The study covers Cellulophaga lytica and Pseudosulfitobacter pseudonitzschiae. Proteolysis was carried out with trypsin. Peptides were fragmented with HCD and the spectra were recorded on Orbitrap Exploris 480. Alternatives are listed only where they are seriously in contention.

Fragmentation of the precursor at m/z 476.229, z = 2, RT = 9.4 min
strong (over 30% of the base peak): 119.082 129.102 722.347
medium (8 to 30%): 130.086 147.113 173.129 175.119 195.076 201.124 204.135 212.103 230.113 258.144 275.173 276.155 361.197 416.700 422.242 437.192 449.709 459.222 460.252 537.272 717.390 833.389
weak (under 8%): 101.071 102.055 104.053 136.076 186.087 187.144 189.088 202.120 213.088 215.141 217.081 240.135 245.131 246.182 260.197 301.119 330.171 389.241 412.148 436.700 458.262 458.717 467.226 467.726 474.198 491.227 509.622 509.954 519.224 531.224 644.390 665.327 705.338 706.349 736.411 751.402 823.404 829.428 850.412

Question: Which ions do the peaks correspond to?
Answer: 147.113 = y1; 204.135 = y2; 275.173 = y3; 422.242 = y4; 537.272 = y5; 665.327 = y6; 722.347 = y7; 850.412 = y8; 230.113 = b2; 129.102 = y1-H2O; 130.086 = y1-NH3; 258.144 = y3-NH3; 833.389 = y8-NH3; 416.700 = y8-H2O(2+); 212.103 = b2-H2O; 213.088 = b2-NH3; 202.120 = a2; 467.226 = p-H2O(2+); 467.726 = p-NH3(2+); 186.087 = internal QG; 101.071 = immonium Q

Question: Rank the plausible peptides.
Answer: {"TQGQDFAGK": "high, 99%"}